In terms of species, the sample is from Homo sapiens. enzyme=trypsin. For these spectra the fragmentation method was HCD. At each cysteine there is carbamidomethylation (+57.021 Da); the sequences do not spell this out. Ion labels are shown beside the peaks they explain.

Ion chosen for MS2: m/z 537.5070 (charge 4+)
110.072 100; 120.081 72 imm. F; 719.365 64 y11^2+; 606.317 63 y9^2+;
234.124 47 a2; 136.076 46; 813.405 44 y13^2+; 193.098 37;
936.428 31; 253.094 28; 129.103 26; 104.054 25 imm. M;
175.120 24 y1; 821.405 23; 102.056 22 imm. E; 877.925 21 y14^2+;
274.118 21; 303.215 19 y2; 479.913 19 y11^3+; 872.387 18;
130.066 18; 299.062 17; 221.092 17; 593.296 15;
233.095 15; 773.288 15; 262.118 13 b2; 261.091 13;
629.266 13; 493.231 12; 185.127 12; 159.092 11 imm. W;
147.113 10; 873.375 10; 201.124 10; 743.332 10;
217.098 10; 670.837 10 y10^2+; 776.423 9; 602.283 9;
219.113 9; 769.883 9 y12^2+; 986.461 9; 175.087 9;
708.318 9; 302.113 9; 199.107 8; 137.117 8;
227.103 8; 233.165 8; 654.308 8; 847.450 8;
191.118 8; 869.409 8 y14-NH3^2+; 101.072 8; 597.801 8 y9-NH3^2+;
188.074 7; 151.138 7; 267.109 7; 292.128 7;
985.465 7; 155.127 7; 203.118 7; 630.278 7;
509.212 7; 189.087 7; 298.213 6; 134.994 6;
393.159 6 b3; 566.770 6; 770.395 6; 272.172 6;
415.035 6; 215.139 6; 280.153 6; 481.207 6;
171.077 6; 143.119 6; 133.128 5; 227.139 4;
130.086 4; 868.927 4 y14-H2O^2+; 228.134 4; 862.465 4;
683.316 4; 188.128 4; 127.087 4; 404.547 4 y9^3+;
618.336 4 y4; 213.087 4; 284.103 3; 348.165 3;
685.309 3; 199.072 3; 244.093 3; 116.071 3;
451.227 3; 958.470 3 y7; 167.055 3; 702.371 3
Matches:
1. NFMESTPEPRPNEWEKR (almost certain)
Formula: C93H139N27O30S; Theoretical neutral mass: 2145.9902 Da; Explained intensity: 37%; Protein match: Band 4.1-like protein 2 (EPB41L2, O43491); Location: 654-670; Organism: Homo sapiens